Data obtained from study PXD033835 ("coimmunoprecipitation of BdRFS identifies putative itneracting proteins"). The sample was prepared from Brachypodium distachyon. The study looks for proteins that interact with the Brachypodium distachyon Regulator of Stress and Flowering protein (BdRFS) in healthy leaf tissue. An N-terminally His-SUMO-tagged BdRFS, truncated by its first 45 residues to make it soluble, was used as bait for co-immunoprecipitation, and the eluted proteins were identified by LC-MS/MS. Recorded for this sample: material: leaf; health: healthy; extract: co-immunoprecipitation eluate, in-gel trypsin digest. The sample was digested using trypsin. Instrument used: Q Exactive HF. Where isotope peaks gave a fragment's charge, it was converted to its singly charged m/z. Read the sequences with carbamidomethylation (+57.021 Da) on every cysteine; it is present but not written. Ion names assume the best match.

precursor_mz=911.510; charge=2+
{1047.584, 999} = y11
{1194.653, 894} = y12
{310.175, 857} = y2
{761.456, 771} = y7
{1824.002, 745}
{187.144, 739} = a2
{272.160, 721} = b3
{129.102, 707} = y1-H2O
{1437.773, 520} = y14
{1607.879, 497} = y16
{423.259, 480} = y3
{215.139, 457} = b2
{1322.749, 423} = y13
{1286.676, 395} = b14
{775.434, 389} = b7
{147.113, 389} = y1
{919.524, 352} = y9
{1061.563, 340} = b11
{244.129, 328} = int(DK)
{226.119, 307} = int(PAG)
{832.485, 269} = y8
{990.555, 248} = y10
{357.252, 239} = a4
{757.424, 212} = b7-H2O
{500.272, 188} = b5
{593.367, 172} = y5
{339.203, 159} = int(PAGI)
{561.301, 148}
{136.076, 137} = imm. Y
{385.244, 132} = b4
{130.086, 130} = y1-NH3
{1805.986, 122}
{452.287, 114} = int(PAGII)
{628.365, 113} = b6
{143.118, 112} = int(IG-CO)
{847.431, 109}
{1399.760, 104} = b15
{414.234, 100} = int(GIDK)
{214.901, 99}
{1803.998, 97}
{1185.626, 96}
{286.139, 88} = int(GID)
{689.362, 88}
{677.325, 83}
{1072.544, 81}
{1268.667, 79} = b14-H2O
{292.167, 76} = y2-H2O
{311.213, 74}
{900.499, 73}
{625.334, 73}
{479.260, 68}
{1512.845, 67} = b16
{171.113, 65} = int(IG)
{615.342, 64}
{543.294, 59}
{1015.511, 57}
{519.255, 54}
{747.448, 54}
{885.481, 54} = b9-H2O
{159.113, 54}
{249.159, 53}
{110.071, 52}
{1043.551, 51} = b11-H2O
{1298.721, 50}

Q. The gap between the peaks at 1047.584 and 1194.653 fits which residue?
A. A gap of 147.069 fits phenylalanine (F), residue mass 147.068.

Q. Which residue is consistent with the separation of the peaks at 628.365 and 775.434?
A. The observed gap, 147.069, agrees with the residue mass of phenylalanine (F), 147.068.

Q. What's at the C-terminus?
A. Lysine, symbol K.

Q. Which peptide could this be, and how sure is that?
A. {"TIGIDKFGASAPAGIIYK": "99%"}

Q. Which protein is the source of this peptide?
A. transketolase (LOC100837200, I1H1V5), residues 708 to 725.

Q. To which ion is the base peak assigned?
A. What appears at m/z 1047.584 is y11, namely the last 11 residues (GASAPAGIIYK), charge 1+.

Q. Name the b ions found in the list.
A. b2, b3, b4, b5, b6, b7, b11, b14, b15 and b16.